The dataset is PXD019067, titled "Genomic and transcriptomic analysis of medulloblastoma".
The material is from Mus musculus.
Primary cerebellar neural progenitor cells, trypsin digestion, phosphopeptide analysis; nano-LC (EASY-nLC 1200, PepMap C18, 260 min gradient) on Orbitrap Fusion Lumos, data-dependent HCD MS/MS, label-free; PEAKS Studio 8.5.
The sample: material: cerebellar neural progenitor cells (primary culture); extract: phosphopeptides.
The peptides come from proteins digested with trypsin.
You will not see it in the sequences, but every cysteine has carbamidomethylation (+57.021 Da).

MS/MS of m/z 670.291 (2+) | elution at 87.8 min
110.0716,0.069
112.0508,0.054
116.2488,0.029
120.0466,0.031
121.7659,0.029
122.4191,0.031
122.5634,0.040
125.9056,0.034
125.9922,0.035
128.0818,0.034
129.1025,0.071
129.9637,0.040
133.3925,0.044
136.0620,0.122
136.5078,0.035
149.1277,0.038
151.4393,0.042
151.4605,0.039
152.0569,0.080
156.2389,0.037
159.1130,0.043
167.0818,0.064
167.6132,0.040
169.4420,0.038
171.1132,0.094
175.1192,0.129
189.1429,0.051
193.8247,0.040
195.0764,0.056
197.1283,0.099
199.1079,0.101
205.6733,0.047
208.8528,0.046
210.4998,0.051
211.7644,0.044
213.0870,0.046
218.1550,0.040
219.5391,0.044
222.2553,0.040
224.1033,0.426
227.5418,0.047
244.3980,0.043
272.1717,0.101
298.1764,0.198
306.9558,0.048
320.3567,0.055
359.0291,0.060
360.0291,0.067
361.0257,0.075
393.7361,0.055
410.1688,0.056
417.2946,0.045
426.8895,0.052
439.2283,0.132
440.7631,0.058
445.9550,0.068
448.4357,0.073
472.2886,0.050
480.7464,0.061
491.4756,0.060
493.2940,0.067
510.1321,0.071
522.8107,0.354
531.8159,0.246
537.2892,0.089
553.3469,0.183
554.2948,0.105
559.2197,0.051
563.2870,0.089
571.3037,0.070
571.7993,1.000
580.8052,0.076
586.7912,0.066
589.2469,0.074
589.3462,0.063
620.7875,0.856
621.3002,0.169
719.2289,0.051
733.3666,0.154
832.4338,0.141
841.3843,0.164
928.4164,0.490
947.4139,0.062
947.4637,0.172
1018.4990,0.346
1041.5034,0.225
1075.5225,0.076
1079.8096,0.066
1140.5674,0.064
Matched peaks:
b2-H3PO4 167.0818
y1 175.1192
b3-H3PO4 224.1033
y2 272.1717
int SLP 298.1764
b5-H3PO4 410.1688
y4 472.2886
y11++ 586.7912
prec-H3PO4++ 621.3002
y6 733.3666
y7 832.4338
y8 947.4637
y9 1018.4990
y10 1075.5225
Likeliest peptide: S[Phospho]PGADVTCSLPR
Reliability: 0.99
Other possibilities: n/a
Elemental formula: C51H87N16O22PS
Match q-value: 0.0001
Protein match: Autophagy-related protein 2 homolog B (Atg2b, Q80XK6)
Position in protein: 1741-1752
Observed mass: 1338.567 Da
Order taken from the database: T7-C8, S9-L10